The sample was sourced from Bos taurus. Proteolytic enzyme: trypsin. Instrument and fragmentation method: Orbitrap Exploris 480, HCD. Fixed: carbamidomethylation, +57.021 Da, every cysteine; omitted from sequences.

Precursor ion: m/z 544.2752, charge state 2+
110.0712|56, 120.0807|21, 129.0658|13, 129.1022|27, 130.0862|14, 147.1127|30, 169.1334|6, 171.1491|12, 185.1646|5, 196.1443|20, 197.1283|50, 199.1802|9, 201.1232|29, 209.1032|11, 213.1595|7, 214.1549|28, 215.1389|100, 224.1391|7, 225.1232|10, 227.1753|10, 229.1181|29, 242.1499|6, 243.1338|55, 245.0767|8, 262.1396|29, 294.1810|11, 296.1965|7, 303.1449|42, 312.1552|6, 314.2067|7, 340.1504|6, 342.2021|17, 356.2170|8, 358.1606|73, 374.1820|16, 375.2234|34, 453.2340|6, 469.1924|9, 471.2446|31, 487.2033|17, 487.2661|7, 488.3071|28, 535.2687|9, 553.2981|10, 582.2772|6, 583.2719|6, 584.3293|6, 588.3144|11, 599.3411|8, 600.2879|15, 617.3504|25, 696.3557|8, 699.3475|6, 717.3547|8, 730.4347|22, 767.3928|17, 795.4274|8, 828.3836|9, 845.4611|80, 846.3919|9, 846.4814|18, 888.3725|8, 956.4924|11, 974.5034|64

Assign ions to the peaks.
immonium H = 110.0712 | immonium F = 120.0807 | a2 = 214.1549 | b2-H2O = 224.1391 | b2-NH3 = 225.1232 | b2 = 242.1499 | y2 = 303.1449 | y3 = 374.1820 | y8-H2O++ = 471.2446 | y4 = 487.2661 | prec-H2O++ = 535.2687 | b5-H2O = 583.2719 | y5 = 588.3144 | b6-H2O = 696.3557 | y6-H2O = 699.3475 | y6 = 717.3547 | b7-H2O = 767.3928 | y7-H2O = 828.3836 | y7 = 846.3919

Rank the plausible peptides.
QIEETLAHF [99%]

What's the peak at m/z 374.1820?
m/z 374.1820 is labelled y3, which refers to the last 3 residues (AHF), charge 1+.

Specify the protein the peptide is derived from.
Hexokinase-1 (HK1, P27595), residues 469 to 477.

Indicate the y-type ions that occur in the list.
y2, y3, y4, y5, y6 and y7.